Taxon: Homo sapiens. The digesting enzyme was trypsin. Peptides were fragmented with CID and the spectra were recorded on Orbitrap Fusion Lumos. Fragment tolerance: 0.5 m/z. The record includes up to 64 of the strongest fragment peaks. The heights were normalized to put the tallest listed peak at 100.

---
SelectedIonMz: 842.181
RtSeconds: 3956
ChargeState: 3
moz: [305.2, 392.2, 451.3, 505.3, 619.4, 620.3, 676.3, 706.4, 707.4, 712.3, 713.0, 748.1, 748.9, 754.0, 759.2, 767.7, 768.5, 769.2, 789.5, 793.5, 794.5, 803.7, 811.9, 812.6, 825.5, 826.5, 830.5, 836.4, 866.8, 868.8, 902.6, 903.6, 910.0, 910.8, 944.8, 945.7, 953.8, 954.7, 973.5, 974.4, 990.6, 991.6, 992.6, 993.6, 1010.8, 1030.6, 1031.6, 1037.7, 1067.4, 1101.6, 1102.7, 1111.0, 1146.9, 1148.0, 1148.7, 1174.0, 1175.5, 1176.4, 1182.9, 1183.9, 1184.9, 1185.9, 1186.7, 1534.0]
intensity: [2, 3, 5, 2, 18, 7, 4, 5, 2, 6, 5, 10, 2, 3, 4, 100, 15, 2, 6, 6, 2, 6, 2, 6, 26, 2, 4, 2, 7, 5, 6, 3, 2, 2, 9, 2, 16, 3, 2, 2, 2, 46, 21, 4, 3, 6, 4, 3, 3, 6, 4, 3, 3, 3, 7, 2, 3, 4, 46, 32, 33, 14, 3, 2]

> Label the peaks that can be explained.
b(1) (392.2), y(1) (451.3), y(3) (619.4), y(3) 13C (620.3), b(4) (676.3), y(4) (706.4), y(4) 13C (707.4), y(9)²⁺ (748.1), b(9)²⁺ (767.7), b(5) (789.5), y(5) (793.5), y(5) 13C (794.5), b(6) (902.6), b(6) 13C (903.6), b(12)²⁺ (910.0), b(13)-H2O²⁺ (944.8), b(13)²⁺ (953.8), y(7) (991.6), y(7) 13C (992.6), y(14)²⁺ (1010.8), b(7) (1030.6), b(7) 13C (1031.6), b(15)²⁺ (1037.7), b(8) (1101.6), b(8) 13C (1102.7), b(9) (1534.0)

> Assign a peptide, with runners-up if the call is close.
(tmtpro)-SLGNILQAK(tmtpro)PTSSPAK(tmtpro)
Confidence in the match: secure, 99%

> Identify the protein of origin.
Treacle protein (TCOF1, Q13428), residues 571 to 586.

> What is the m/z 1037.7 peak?
m/z 1037.7: b(15)²⁺, the first 15 residues (SLGNILQAKPTSSPA), charge 2+.